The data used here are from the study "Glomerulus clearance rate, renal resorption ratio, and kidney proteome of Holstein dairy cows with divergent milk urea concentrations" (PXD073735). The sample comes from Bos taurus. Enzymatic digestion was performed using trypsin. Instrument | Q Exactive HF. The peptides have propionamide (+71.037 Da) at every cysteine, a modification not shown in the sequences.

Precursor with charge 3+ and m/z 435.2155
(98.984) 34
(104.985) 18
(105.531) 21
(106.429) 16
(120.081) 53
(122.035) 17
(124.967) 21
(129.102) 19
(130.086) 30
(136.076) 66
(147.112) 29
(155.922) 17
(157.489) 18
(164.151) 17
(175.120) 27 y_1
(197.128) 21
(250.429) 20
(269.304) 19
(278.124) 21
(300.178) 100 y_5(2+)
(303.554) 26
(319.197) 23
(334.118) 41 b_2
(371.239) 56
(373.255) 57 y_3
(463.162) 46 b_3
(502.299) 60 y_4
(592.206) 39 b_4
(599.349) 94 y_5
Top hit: M(ox)WEELPEVVR (firm)
PTMs: oxidation on M1; Monoisotopic mass: 1302.6278 Da; Precursor mass error: -2.4 ppm; Intensity explained: 45%; Protein match: D-beta-hydroxybutyrate dehydrogenase, mitochondrial (BDH1, Q02337); Neutral mass: 1302.625 Da; Residues whose order the peaks leave open: M1-W2